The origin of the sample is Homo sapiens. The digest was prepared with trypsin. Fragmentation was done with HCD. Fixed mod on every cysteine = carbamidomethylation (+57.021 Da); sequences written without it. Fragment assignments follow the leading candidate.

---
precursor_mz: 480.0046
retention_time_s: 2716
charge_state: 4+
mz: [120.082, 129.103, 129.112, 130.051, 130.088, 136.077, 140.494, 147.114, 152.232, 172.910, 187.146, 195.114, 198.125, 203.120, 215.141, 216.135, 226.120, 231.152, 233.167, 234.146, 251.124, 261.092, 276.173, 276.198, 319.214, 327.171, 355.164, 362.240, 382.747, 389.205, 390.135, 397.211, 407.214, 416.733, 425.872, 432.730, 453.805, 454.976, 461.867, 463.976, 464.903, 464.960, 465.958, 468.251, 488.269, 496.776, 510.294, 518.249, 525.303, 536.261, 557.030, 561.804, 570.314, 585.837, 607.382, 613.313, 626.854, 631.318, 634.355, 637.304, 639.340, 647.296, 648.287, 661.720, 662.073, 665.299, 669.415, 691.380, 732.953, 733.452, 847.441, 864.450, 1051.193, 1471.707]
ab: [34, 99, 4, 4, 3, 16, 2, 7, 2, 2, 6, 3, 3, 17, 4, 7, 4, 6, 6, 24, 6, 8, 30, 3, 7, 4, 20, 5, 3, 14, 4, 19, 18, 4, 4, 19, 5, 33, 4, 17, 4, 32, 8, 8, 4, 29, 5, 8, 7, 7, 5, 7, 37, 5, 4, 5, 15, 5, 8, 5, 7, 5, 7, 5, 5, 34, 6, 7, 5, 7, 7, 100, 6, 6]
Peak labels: 147.114 y1, 234.146 y2, 397.211 y3, 510.294 y4, 639.340 y5, 864.450 y7, 432.730 y7^2, 496.776 y8^2, 570.314 y9^2, 626.854 y10^2, 691.380 y11^2, 276.173 b2, 407.214 b3, 536.261 b4, 665.299 b5, 129.103 y1-18, 130.088 y1-17, 216.135 y2-18, 488.269 y8-17^2, 561.804 y9-17^2, 389.205 b3-18, 518.249 b4-18, 647.296 b5-18, 631.318 b10-17^2, 637.304 a5, 198.125 int PQ-28, 226.120 int PQ, 261.092 int ME, 355.164 int PQE, 390.135 int MEE, 468.251 int PQEL, 120.082 imm F, 136.077 imm Y
Putative IDs:
1. KFMEELFKPQELYSK (prob. 99%)
PTMs: none; Elemental formula: C90H137N19O25S; Calculated mass: 1915.9754 Da; Intensity explained: 68%; Bonds covered: 12 of 14; Protein match: Protein OSCP1 (OSCP1, Q8WVF1); Protein positions: 60-74; Taxon: Homo sapiens; Order not shown by the fragments: K1-F2, P9-Q10